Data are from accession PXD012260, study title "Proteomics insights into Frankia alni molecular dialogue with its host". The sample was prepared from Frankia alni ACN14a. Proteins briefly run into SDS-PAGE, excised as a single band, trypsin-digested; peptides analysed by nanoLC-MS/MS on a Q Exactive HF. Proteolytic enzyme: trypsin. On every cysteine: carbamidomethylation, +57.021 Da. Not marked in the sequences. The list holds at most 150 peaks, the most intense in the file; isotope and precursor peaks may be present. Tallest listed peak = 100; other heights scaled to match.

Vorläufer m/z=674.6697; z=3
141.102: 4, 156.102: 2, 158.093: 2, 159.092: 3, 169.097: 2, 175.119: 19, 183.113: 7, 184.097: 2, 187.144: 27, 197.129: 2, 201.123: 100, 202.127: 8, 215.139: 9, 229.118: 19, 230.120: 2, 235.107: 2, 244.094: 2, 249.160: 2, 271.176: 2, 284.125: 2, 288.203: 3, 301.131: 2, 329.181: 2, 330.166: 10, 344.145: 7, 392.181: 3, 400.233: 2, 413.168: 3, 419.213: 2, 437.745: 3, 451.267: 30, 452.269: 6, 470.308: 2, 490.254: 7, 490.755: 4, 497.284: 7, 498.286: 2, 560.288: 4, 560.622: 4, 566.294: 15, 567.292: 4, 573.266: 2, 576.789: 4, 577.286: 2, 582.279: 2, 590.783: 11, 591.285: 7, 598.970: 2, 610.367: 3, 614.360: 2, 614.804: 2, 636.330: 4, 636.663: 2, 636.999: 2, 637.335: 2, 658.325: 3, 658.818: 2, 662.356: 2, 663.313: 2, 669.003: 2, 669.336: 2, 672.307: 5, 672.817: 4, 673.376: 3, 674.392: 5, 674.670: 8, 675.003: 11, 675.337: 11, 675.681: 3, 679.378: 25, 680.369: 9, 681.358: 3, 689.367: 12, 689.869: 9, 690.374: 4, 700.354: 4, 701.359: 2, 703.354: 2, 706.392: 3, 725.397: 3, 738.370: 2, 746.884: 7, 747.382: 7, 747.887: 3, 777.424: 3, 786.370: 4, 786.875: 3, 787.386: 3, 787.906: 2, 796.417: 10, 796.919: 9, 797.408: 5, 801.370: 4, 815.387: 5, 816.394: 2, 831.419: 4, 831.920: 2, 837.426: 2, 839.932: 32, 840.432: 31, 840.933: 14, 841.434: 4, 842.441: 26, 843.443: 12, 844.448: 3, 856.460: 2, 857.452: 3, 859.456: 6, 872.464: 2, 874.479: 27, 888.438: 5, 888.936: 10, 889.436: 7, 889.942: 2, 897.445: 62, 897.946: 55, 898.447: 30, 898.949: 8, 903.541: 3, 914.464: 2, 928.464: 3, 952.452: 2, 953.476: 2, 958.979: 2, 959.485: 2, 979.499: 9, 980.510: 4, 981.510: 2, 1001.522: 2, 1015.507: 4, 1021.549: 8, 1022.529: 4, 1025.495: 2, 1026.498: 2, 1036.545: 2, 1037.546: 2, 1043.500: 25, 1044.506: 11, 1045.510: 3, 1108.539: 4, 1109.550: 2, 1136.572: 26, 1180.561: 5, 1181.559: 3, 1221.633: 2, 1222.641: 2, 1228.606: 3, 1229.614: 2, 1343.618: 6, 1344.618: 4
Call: DLDSVDRIEHYLDYLR (99%)
Theoretical neutral mass: 2020.9854 Da
Share of listed intensity explained: 74%
Backbone bonds with an ion: 15 of 15
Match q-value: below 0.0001
Protein: Tyrosine specific protein phosphatases domain-containing protein (FRAAL5664, Q0RE18)
Protein positions: 106-121
Taxon: Frankia alni
Residues the ladder does not order: none
Peak assignments: 158.093 = y1-NH3, 175.119 = y1, 201.123 = a2, 202.127 = a2 13C, 229.118 = b2, 230.120 = b2 13C, 271.176 = y2-NH3, 288.203 = y2, 301.131 = internal-HY, 344.145 = b3, 392.181 = b7-H2O++, 413.168 = b4-H2O, 451.267 = y3, 452.269 = y3 13C, 490.254 = y7++, 490.755 = y7++ 13C, 560.288 = y13+++, 560.622 = y13+++ 13C, 566.294 = y4, 567.292 = y4 13C, 590.783 = b10++, 591.285 = b10++ 13C, 636.330 = y15+++, 636.663 = y15+++ 13C, 636.999 = y15+++ 13C2, 637.335 = y15+++ 13C3, 662.356 = y5-NH3, 663.313 = b11-H2O++, 674.670 = precursor+++, 675.003 = precursor+++ 13C, 675.337 = precursor+++ 13C2, 679.378 = y5, 680.369 = y10-H2O++, 689.367 = y10++, 689.869 = y10++ 13C, 690.374 = y10++ 13C2, 738.370 = y11-NH3++, 746.884 = y11++, 747.382 = y11++ 13C, 747.887 = y11++ 13C2, 786.370 = b13++, 786.875 = b13++ 13C, 787.906 = y12-NH3++, 796.417 = y12++, 796.919 = y12++ 13C, 801.370 = b7, 831.419 = y13-NH3++, 831.920 = y13-NH3++ 13C, 839.932 = y13++, 840.432 = y13++ 13C, 840.933 = y13++ 13C2, 841.434 = y13++ 13C3, 842.441 = y6, 843.443 = y6 13C, 844.448 = y6 13C2, 888.438 = y14-H2O++, 888.936 = y14-NH3++, 889.436 = y14-NH3++ 13C, 889.942 = y14-NH3++ 13C2, 897.445 = y14++, 897.946 = y14++ 13C, 898.447 = y14++ 13C2, 898.949 = y14++ 13C3, 914.464 = b8, 979.499 = y7, 980.510 = y7 13C, 981.510 = y7 13C2, 1015.507 = a9, 1025.495 = b9-H2O, 1026.498 = b9-H2O 13C, 1043.500 = b9, 1044.506 = b9 13C, 1045.510 = b9 13C2, 1108.539 = y8, 1109.550 = y8 13C, 1180.561 = b10, 1181.559 = b10 13C, 1221.633 = y9, 1222.641 = y9 13C, 1343.618 = b11, 1344.618 = b11 13C